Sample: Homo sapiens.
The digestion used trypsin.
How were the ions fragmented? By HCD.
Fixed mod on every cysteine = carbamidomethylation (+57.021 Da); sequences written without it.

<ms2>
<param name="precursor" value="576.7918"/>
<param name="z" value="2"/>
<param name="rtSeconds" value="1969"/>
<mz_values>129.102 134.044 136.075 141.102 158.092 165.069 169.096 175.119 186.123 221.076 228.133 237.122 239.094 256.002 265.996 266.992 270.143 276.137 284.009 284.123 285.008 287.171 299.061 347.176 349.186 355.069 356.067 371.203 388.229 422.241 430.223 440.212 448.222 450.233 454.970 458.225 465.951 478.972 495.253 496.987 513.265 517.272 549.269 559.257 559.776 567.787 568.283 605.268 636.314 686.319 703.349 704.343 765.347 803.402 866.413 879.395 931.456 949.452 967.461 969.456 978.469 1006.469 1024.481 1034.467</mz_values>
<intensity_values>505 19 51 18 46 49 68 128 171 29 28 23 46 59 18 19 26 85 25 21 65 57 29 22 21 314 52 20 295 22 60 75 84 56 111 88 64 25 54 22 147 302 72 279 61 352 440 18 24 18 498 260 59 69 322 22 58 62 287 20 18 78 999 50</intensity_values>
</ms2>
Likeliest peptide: KGTYWEGGVR, confident
Molecular formula: C52H77N15O15
Mass error: -2.9 ppm
Intensity explained: 59%
Backbone bonds with an ion: 8 of 9
Protein match: Arylsulfatase I (ARSI, Q5FYB1)
Protein positions: 315-324
Neutral mass: 1151.569 Da
Marked peaks: [(1024.481, "y9"), (703.349, "y6"), (568.283, "parent-NH3++"), (567.787, "parent-H2O++"), (866.413, "y7"), (517.272, "y5"), (388.229, "y4"), (967.461, "y8"), (186.123, "b2"), (175.119, "y1"), (1006.469, "y9-H2O"), (169.096, "b2-NH3"), (949.452, "y8-H2O"), (765.347, "b6"), (287.171, "b3"), (450.233, "b4"), (136.075, "imm. Y"), (158.092, "y1-NH3"), (270.143, "b3-NH3"), (636.314, "b5"), (879.395, "b8"), (422.241, "a4"), (371.203, "y4-NH3"), (686.319, "y6-NH3"), (978.469, "b9")]